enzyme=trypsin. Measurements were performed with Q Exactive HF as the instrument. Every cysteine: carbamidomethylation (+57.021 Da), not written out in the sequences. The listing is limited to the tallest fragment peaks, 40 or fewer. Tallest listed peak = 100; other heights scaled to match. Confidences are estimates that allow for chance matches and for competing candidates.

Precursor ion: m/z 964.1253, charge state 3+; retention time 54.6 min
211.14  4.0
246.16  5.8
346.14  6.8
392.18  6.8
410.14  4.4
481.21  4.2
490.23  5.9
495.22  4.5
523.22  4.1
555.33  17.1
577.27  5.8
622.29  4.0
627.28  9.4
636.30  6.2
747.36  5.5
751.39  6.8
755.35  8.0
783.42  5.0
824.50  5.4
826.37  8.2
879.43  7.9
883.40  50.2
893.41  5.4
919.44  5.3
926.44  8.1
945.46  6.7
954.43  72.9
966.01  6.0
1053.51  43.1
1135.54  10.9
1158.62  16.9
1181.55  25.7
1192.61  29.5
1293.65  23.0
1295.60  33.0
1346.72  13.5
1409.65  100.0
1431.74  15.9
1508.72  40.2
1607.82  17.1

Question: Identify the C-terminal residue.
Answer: Arginine, i.e. R.

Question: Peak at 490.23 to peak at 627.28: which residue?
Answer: The match is histidine (H): gap 137.05, residue mass 137.06.

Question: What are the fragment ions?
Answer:
- y2 +AR, 246.16
- y4 +ED, 490.23
- y5 +H, 627.28
- y6 +Q, 755.35
- y7 +A, 826.37
- y8 +G, 883.40
- y9 +A, 954.43
- y10 +V, 1053.51
- y11 +Q, 1181.55
- y12 +N, 1295.60
- y13 +N, 1409.65
- y14 +V, 1508.72
- b3 +VMD, 346.14
- b5 +YL, 622.29
- internal-DYL, 392.18
- internal-MDY, 410.14
- internal-MDYL, 523.22

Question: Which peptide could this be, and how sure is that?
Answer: VMDYLLLEEEFVNNQVAGAQHEDAR
ID confidence: very high, 99%
Alternative assignments: none

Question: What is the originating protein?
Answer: 26S proteasome regulatory subunit 4 homolog (PPAR00522_LOCUS17456, A0A7S0VBW3, Polytomella parva), residues 71 to 95.

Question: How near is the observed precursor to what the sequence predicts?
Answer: Since the calculated m/z is 964.1274, the error works out to -2.2 ppm.

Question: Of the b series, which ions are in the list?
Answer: b3 and b5.